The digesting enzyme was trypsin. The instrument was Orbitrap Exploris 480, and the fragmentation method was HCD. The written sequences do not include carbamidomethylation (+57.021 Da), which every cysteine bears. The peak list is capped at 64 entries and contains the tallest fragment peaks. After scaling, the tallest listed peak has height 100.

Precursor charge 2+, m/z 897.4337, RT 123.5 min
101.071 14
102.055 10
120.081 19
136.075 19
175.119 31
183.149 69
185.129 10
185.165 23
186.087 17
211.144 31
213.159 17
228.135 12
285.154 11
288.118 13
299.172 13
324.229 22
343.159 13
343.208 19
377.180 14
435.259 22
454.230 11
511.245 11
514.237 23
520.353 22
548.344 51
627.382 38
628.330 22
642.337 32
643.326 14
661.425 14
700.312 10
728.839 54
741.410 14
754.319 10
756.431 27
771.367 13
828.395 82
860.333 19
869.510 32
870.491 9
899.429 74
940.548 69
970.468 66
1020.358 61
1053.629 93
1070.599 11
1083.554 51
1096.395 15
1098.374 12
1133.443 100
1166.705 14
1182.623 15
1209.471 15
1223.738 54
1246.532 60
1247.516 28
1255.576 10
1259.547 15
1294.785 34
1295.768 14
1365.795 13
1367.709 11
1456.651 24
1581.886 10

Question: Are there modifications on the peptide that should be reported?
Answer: Yes, this peptide carries cyclisation to pyroglutamate on the N-terminus.

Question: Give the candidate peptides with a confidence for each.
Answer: [-17.0265]-QLLPIILCCADHSDR
Posterior probability: 99%

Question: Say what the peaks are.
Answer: 175.12 (y1), 377.18 (y3), 514.24 (y4), 700.31 (y6), 860.33 (y7), 1020.36 (y8), 1133.44 (y9), 1246.53 (y10), 1456.65 (y12), 728.84 (y12^2), 435.26 (b4), 548.34 (b5), 661.43 (b6), 520.35 (a5), 324.23 (internal-LLP), 101.07 (imm Q)
Apparently also in the isolation window: LVSEAAGILALEPLLER/2 at m/z 897.52, with 213.16 (b2), 627.38 (y5), 628.33 (b7), 741.41 (b8), 756.43 (y6), 869.51 (y7), 940.55 (y8), 1053.63 (y9), 1223.74 (y11), 1581.89 (y15)